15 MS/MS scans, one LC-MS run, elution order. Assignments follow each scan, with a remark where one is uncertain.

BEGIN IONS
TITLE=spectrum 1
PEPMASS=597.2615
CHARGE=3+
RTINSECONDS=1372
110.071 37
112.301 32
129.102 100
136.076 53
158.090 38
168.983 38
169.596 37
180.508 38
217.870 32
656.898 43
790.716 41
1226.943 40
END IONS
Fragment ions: no ion series assigned
Possible sequences: no peptide assigned

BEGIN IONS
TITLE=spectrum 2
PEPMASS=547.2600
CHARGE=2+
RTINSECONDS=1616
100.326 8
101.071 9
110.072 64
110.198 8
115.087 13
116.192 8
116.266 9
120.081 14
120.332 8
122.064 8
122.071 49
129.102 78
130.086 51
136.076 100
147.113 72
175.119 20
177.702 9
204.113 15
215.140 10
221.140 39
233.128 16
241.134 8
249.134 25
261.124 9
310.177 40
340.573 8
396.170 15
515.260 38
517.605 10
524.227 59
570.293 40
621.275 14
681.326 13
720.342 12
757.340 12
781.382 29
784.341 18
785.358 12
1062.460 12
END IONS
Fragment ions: 136.076 -> imm(Y) | 129.102 -> y1-18 | 147.113 -> y1 | 110.072 -> imm(H) | 524.227 -> b4 | 130.086 -> y1-17 | 310.177 -> y2 | 570.293 -> y4 | 784.341 -> b6 | 233.128 -> internal-PY-28 | 396.170 -> b3 | 621.275 -> b5 | 681.326 -> y5-17 | 101.071 -> imm(Q) | 261.124 -> internal-PY
Possible sequences:
  (+27.99)-HVMQPYYK - 85%
Molecular formula: C51H72N12O13S
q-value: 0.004
Source protein: DNA-dependent protein kinase catalytic subunit (PRKDC, P78527)
Protein's organism: Homo sapiens

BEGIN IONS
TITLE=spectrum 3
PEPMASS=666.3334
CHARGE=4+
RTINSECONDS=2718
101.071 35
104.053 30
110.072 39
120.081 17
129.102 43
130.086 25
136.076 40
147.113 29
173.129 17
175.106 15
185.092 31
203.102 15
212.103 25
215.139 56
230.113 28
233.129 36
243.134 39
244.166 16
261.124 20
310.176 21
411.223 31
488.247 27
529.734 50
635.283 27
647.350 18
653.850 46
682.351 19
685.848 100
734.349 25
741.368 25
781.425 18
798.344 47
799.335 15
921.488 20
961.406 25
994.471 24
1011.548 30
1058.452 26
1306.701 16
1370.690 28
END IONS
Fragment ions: 685.848 -> y11^2+ | 215.139 -> a2 | 653.850 -> y11-64^2+ | 129.102 -> y1-18 | 136.076 -> imm(Y) | 110.072 -> imm(H) | 243.134 -> b2 | 101.071 -> imm(Q) | 411.223 -> y3 | 185.092 -> internal-TT-18 | 104.053 -> imm(M) | 147.113 -> y1 | 230.113 -> internal-QT | 1370.690 -> y11 | 212.103 -> internal-QT-18 | 130.086 -> y1-17 | 741.368 -> y12-17^2+ | 310.176 -> y2 | 647.350 -> y5 | 175.106 -> internal-TT-28 | 203.102 -> internal-TT
Possible sequences:
  LEQTVSMATTTQPM(+15.99)TQHLHVTYK with an M+1 precursor - 90%
Molecular formula: C114H185N31O38S2
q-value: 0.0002
Source protein: Peroxynitrite isomerase THAP4 (THAP4, Q8WY91)
Protein's organism: Homo sapiens

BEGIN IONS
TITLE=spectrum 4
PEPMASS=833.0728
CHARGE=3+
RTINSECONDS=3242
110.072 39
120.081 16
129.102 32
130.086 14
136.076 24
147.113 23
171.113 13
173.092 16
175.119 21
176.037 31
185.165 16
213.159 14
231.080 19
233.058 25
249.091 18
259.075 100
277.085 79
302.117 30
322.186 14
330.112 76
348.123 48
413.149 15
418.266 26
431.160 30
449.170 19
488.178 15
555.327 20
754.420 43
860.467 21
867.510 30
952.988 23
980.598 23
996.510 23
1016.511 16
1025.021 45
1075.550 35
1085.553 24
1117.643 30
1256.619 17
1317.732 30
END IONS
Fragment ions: 259.075 -> b2-18 | 277.085 -> b2 | 330.112 -> b3-18 | 348.123 -> b3 | 1025.021 -> y20^2+ | 754.420 -> y7 | 110.072 -> imm(H) | 1075.550 -> y21^2+ | 129.102 -> y1-18 | 176.037 -> b1 | 1117.643 -> y10 | 1317.732 -> y12 | 867.510 -> y8 | 431.160 -> b4-18 | 418.266 -> y4 | 996.510 -> y19^2+ | 147.113 -> y1 | 980.598 -> y9 | 952.988 -> y18^2+ | 555.327 -> y5 | 449.170 -> b4 | 249.091 -> a2 | 1016.511 -> y20-17^2+ | 173.092 -> internal-TA | 488.178 -> b5-18 | 130.086 -> y1-17 | 171.113 -> internal-VA
Possible sequences:
  (+27.99)-M(+15.99)TATGSGENSTVAEHLIAQHSAIK - 90%
Molecular formula: C103H169N31O39S
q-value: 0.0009
Source protein: COP9 signalosome complex subunit 6 (COPS6, Q7L5N1)
Protein's organism: Homo sapiens

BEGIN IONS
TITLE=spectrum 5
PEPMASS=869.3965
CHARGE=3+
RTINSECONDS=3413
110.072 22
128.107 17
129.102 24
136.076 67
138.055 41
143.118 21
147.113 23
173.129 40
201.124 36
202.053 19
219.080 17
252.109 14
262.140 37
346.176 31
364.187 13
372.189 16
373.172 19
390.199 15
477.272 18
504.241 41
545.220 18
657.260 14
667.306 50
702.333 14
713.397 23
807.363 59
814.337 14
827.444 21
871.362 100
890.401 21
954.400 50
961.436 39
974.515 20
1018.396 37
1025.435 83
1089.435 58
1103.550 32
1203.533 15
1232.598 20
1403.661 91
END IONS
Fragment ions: 1403.661 -> y13 | 807.363 -> b18^2+ | 110.072 -> imm(H) | 1203.533 -> b14 | 702.333 -> y13^2+
Possible sequences:
  AGEGLGTSSGDAISGTDHN(+0.98)SLDSSLTR - 35%

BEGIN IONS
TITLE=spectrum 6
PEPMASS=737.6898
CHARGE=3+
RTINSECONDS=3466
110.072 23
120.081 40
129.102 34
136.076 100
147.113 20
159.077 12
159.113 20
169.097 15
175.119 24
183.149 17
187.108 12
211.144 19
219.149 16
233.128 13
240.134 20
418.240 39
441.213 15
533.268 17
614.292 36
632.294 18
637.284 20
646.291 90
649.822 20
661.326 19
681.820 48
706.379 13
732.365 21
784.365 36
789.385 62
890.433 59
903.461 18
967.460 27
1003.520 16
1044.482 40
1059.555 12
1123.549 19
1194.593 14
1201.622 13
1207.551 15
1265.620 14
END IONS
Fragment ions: 136.076 -> imm(Y) | 789.385 -> y8 | 890.433 -> y9 | 1044.482 -> b9 | 418.240 -> y4 | 784.365 -> b7 | 175.119 -> y1 | 110.072 -> imm(H) | 732.365 -> y7 | 159.113 -> internal-SV-28 | 211.144 -> internal-LP | 661.326 -> y6 | 183.149 -> internal-LP-28 | 533.268 -> y5 | 1003.520 -> y10 | 1207.551 -> b10 | 169.097 -> internal-SV-18 | 441.213 -> b8^2+ | 187.108 -> internal-SV | 159.077 -> internal-TG
Possible sequences:
  M(+15.99)TSHPTLPYYLTGAQDGSVR with an M+1 precursor - 98%
Molecular formula: C96H148N26O32S
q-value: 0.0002
Source protein: DmX-like protein 1 (DMXL1, Q9Y485)
Protein's organism: Homo sapiens

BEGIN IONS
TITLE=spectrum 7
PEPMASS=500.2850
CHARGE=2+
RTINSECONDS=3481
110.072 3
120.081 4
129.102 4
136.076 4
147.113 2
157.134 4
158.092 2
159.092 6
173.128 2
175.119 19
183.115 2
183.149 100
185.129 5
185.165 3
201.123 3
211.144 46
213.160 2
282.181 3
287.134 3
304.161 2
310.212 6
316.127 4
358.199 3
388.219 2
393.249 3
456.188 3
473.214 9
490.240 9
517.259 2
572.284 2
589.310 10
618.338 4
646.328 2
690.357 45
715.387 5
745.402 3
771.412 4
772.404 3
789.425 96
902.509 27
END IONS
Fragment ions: 183.149 -> a2 | 789.425 -> y6 | 211.144 -> b2 | 690.357 -> y5 | 902.509 -> y7 | 175.119 -> y1 | 589.310 -> y4 | 490.240 -> y3 | 473.214 -> y3-17 | 310.212 -> b3 | 159.092 -> imm(W) | 771.412 -> y6-18 | 316.127 -> internal-WE | 201.123 -> internal-VT | 772.404 -> y6-17 | 393.249 -> b4-18 | 185.165 -> internal-IV-28 | 287.134 -> y2-17 | 304.161 -> y2 | 173.128 -> internal-VT-28 | 158.092 -> y1-17 | 572.284 -> y4-17 | 213.160 -> internal-IV | 183.115 -> internal-VT-18
Possible sequences:
  PIVTVWER - 99%
Molecular formula: C47H74N12O12
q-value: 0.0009
Source protein: Regulation of nuclear pre-mRNA domain-containing protein 1A (RPRD1A, Q96P16)
Protein's organism: Homo sapiens

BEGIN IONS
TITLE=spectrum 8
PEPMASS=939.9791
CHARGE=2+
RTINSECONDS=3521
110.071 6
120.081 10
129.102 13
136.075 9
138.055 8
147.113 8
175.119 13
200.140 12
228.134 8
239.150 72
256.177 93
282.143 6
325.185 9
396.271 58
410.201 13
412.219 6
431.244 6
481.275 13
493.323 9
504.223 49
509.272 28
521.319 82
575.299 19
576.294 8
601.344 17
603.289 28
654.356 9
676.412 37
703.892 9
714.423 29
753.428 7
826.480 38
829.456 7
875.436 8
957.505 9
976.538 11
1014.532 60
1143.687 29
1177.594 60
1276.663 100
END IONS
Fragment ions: 1276.663 -> y12 | 256.177 -> b2 | 239.150 -> b2-17 | 1177.594 -> y11 | 1014.532 -> y10 | 504.223 -> b4 | 714.423 -> y6 | 603.289 -> b5 | 575.299 -> a5 | 601.344 -> y5 | 175.119 -> y1 | 957.505 -> y9 | 136.075 -> imm(Y) | 829.456 -> y7
Possible sequences:
  VRPC(+47.98)VVYGGADIGQQIR - 90%
Molecular formula: C79H131N25O26S
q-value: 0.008

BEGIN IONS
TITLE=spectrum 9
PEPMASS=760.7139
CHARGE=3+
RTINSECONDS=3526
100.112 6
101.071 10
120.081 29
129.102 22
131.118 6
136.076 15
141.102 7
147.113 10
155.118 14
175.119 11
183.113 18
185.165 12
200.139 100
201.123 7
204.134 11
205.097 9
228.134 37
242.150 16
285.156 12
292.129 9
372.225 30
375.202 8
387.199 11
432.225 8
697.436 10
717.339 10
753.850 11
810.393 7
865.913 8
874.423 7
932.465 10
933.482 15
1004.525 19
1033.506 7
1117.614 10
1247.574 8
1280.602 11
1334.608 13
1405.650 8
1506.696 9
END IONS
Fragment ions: 200.139 -> a2 | 228.134 -> b2 | 372.225 -> y4 | 120.081 -> imm(F) | 129.102 -> y1-18 | 242.150 -> internal-QL | 1334.608 -> y13 | 285.156 -> internal-GVQ | 753.850 -> y15^2+ | 204.134 -> y2 | 101.071 -> imm(Q) | 932.465 -> y9 | 147.113 -> y1 | 717.339 -> y7 | 205.097 -> internal-FG | 1506.696 -> y15 | 865.913 -> y17-17^2+ | 1405.650 -> y14 | 1247.574 -> y12 | 432.225 -> b4 | 375.202 -> b3 | 874.423 -> y17^2+ | 810.393 -> y16^2+
Possible sequences:
  NIFGVQLTASGEESKSEEPAGK with an M+2 precursor - 99%
Molecular formula: C97H156N26O37
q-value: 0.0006
Source protein: Protein DOP1B (DOP1B, Q9Y3R5)
Protein's organism: Homo sapiens

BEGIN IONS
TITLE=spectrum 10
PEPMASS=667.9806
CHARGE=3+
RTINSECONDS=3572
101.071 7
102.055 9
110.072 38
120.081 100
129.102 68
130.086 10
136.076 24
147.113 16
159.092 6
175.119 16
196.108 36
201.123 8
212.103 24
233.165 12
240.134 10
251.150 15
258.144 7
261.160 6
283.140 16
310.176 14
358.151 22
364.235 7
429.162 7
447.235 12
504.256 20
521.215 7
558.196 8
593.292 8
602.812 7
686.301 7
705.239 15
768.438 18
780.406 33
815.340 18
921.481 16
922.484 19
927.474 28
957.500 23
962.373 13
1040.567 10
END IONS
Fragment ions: 120.081 -> imm(F) | 129.102 -> y1-18 | 110.072 -> imm(H) | 780.406 -> y6 | 927.474 -> y7 | 136.076 -> imm(Y) | 358.151 -> internal-YGH | 504.256 -> y4 | 815.340 -> b7 | 147.113 -> y1 | 705.239 -> internal-PSDEEM(+15.99) | 310.176 -> y2 | 962.373 -> b8 | 447.235 -> y3 | 233.165 -> internal-LF-28 | 1040.567 -> y8 | 240.134 -> b2-18 | 130.086 -> y1-17 | 102.055 -> a1 | 429.162 -> internal-PSDE | 258.144 -> b2 | 521.215 -> internal-YGHY | 686.301 -> b6 | 261.160 -> internal-LF
Possible sequences:
  (+27.99)-TKPSDEEM(+15.99)LFIYGHYK - 85%
Molecular formula: C91H132N20O29S
Source protein: Acyl-CoA-binding protein (DBI, P07108)
Protein's organism: Homo sapiens

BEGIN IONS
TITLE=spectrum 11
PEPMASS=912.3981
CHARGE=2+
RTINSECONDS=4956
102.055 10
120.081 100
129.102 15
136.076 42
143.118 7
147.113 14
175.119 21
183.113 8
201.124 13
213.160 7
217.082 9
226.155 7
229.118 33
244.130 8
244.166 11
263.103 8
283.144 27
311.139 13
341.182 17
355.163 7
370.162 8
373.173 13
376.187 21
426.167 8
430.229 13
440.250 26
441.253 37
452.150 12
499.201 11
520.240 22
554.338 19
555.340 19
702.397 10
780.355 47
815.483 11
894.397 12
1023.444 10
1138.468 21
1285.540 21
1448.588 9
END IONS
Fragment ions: 120.081 -> imm(F) | 780.355 -> y6 | 136.076 -> imm(Y) | 229.118 -> b2 | 283.144 -> internal-FY-28 | 520.240 -> y4 | 1285.540 -> y10 | 1138.468 -> y9 | 376.187 -> b3 | 129.102 -> y1-18 | 147.113 -> y1 | 311.139 -> internal-FY | 201.124 -> a2 | 373.173 -> y3 | 894.397 -> y7 | 1023.444 -> y8 | 102.055 -> imm(E) | 1448.588 -> y11 | 244.130 -> y2 | 426.167 -> internal-DFY | 263.103 -> internal-DF | 355.163 -> y3-18
Possible sequences:
  IDFYFDENPYFEN(-17.03)K - 75%

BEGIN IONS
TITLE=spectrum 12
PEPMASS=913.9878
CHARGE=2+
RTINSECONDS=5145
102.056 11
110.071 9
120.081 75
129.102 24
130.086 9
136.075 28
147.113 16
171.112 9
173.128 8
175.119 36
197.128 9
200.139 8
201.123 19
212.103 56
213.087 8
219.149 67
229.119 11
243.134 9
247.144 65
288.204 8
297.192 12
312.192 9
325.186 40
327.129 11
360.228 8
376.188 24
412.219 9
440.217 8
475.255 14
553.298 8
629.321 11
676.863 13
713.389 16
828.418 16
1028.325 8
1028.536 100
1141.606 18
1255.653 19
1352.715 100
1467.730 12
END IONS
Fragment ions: 1352.715 -> y13 | 1028.536 -> y10 | 120.081 -> imm(F) | 219.149 -> a2 | 247.144 -> b2 | 212.103 -> internal-PN | 325.186 -> internal-PNI | 175.119 -> y1 | 376.188 -> internal-FLD | 201.123 -> internal-LS | 1255.653 -> y12 | 1141.606 -> y11 | 713.389 -> y7 | 828.418 -> y8 | 475.255 -> b4 | 676.863 -> y13^2+ | 1467.730 -> y14 | 327.129 -> internal-DPN | 229.119 -> internal-LD | 171.112 -> internal-VA | 360.228 -> b3 | 173.128 -> internal-LS-28 | 213.087 -> internal-DP | 288.204 -> y2
Possible sequences:
  VFLDPNILSDD(-18.01)GTVALR - 70%
  VFLDPNILSDDGT(-18.01)VALR - 10%
Same sequence; the site is what is uncertain.
Source protein: Prolyl endopeptidase (PREP, P48147)
Protein's organism: Homo sapiens

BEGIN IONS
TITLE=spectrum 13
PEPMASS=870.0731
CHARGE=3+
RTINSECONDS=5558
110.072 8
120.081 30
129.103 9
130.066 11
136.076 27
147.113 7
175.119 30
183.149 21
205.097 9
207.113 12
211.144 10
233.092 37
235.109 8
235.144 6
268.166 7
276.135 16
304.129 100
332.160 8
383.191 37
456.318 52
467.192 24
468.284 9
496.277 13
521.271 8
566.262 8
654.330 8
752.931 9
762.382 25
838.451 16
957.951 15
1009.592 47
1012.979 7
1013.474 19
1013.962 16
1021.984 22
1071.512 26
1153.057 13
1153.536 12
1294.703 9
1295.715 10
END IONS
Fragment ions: 304.129 -> b3 | 233.092 -> b2 | 175.119 -> y1 | 120.081 -> imm(F) | 136.076 -> imm(Y) | 1071.512 -> y18^2+ | 762.382 -> y13^2+ | 467.192 -> b4 | 1021.984 -> y17^2+ | 1013.474 -> y17-17^2+ | 276.135 -> a3 | 838.451 -> y7 | 957.951 -> y16^2+ | 1153.057 -> y19^2+ | 207.113 -> internal-AY-28 | 205.097 -> a2 | 235.109 -> internal-AY | 566.262 -> b5 | 110.072 -> imm(H) | 654.330 -> y5 | 1012.979 -> y17-18^2+
Possible sequences:
  (+27.99)-GFAYVQFEDVRDAEDALHNLDR - 35%

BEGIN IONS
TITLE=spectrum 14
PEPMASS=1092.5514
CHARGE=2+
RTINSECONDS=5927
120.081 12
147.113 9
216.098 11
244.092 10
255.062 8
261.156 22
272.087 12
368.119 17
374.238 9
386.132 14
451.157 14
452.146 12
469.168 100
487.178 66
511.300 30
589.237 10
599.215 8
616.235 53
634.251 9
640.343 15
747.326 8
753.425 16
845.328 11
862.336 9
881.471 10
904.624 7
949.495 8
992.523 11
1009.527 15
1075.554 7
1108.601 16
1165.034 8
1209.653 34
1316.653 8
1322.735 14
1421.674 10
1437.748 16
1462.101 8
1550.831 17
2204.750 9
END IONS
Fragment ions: 469.168 -> b4-18 | 487.178 -> b4 | 616.235 -> b5-18 | 1209.653 -> y10 | 511.300 -> y4 | 261.156 -> y2 | 1550.831 -> y13 | 368.119 -> b3-18 | 1437.748 -> y12 | 1108.601 -> y9 | 753.425 -> y6 | 640.343 -> y5 | 1009.527 -> y8 | 386.132 -> b3 | 1322.735 -> y11 | 272.087 -> b2 | 120.081 -> imm(F) | 845.328 -> b7-17 | 992.523 -> y8-17 | 216.098 -> internal-NT | 244.092 -> a2 | 881.471 -> y7 | 147.113 -> y1 | 634.251 -> b5 | 374.238 -> y3 | 747.326 -> b6 | 255.062 -> b2-17
Possible sequences:
  (+27.99)-NENTFLDLTVQQIEHLNK - 90%
Molecular formula: C95H150N26O33
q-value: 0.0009
Source protein: UTP--glucose-1-phosphate uridylyltransferase (UGP2, Q16851)
Protein's organism: Homo sapiens

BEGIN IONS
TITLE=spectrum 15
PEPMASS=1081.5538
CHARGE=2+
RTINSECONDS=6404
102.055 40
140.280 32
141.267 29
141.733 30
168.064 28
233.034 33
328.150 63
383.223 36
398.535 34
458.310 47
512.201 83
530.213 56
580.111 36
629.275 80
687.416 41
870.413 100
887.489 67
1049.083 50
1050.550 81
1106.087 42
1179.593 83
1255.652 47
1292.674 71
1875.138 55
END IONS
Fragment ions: 870.413 -> b8 | 512.201 -> b5-18 | 1179.593 -> y11 | 1050.550 -> y10 | 629.275 -> b6 | 1292.674 -> y12 | 887.489 -> y9 | 328.150 -> b3 | 530.213 -> b5 | 458.310 -> y4 | 687.416 -> y7 | 102.055 -> imm(E)
Possible sequences:
  (+27.99)-LEGSDVQLLEYEASAAGLIR - 40%

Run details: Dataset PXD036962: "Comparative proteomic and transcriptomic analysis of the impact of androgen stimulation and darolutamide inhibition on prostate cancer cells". The sample was taken from Homo sapiens. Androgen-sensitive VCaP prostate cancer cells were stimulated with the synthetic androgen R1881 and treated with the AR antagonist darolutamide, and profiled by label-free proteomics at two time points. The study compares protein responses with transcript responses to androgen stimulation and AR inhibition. Experimental condition: strain: VCaP; material: prostate cancer cell line. The enzyme used for digestion was trypsin. The spectra come from Q Exactive Plus, and fragmentation was by HCD.